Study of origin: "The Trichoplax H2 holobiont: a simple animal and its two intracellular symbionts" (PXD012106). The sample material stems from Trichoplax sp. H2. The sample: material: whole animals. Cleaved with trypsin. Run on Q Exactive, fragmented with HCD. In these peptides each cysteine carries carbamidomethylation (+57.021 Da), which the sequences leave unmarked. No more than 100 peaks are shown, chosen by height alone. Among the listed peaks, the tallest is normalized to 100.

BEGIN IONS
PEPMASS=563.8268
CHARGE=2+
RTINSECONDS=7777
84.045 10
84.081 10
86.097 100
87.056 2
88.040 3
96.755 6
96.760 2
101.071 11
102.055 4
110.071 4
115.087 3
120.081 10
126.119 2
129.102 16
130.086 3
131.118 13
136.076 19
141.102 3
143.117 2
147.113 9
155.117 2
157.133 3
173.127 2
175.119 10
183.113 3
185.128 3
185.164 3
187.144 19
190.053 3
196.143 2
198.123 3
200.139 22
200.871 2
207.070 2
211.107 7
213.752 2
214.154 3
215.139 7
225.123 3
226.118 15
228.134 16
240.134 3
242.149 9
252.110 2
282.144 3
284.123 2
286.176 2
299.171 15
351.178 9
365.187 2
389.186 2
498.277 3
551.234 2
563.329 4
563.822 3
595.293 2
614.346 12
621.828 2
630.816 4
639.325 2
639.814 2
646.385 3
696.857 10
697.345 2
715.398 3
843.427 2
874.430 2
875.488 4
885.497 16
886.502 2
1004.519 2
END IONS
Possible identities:
* IQGLTPEQIK (confident, 99%)
Modified residues: none | Molecular formula: C50H87N13O16 | Theoretical neutral mass: 1125.6394 Da | Cleavages seen: 5 of 9 | Protein: Katanin p60 ATPase-containing subunit A1 (KATNA1, B3RWI5) | Residues: 442-451 | Neutral mass: 1125.639 Da | Order not fixed by the main ion series: I1-Q2, P6-I9
Annotation: 84.045 imm. E-H2O | 84.081 imm. K-NH3 | 86.097 imm. L/I | 101.071 imm. Q | 102.055 imm. E | 129.102 y1-H2O | 130.086 y1-NH3 | 147.113 y1 | 214.154 a2 | 225.123 b2-NH3 | 242.149 b2 | 282.144 b3-NH3 | 299.171 b3 | 498.277 y9-H2O^2 | 563.822 prec^2 | 614.346 y5 | 715.398 y6 | 885.497 y8 | 886.502 y8 iso1